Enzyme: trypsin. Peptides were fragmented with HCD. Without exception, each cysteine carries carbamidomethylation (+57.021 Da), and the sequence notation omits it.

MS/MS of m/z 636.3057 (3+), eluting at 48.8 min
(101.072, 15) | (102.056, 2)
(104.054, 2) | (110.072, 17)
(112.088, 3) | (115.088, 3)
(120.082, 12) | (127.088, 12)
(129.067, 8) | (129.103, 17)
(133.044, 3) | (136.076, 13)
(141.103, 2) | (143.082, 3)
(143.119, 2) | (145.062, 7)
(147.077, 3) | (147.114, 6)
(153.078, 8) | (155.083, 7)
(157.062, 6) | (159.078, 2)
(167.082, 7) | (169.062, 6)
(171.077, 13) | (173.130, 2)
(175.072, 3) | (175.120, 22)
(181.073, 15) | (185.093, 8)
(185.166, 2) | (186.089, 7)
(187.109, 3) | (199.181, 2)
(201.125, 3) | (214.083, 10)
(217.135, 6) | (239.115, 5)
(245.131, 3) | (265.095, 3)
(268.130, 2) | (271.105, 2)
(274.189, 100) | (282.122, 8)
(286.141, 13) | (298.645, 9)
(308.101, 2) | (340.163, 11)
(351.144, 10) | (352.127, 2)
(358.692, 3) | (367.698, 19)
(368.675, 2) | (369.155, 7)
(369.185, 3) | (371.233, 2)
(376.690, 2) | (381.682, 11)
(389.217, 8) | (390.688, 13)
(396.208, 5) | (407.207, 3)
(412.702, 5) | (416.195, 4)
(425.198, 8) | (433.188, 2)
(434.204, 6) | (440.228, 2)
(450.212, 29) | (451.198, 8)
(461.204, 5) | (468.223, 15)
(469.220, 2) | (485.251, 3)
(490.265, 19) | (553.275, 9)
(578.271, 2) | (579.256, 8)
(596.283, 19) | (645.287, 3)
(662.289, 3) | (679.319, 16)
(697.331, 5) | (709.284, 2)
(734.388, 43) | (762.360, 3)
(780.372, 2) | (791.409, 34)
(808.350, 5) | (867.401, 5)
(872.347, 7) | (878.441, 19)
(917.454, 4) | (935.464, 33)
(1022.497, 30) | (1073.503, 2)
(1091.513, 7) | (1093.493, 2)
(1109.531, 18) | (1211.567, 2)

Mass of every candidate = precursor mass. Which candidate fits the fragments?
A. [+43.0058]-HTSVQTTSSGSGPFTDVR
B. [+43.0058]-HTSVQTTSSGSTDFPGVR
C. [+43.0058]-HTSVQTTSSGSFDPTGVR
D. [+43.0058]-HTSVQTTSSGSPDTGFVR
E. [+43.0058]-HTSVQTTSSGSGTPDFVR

Option A: [+43.0058]-HTSVQTTSSGSGPFTDVR. Matched b and y fragment ions: 19 for A, 15 for B, 15 for C, 15 for D and 17 for E.

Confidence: 0.99
Annotated peaks: Imm-Q (101.072), Imm-H (110.072), Imm-R-NH3 (112.088), Imm-F (120.082), GP-CO internal (127.088), SG internal (145.062), SS-CO internal (147.077), a1 (153.078), GP internal (155.083), SS-H2O internal (157.062), SS internal (175.072), y1 (175.120), b1 (181.073), SV internal (187.109), PF-CO internal (217.135), PF internal (245.131), y2 (274.189), b2 (282.122), b5 2+ (298.645), b6-H2O 2+ (340.163), b3-H2O (351.144), y6-H2O 2+ (358.692), y6 2+ (367.698), b3 (369.155), y3 (389.217), b7-H2O 2+ (390.688), y7 2+ (396.208), b8-H2O 2+ (434.204), a4 (440.228), b4-H2O (450.212), PFTD internal (461.204), b4 (468.223), y4 (490.265), b5-H2O (578.271), b5-NH3 (579.256), b5 (596.283), b6-H2O (679.319), b6 (697.331), y6 (734.388), b7-H2O (780.372), y7 (791.409), b16-H2O 2+ (808.350), b8-H2O (867.401), y8 (878.441), y9-H2O (917.454), y9 (935.464), y10 (1022.497), y11-H2O (1091.513), y11 (1109.531)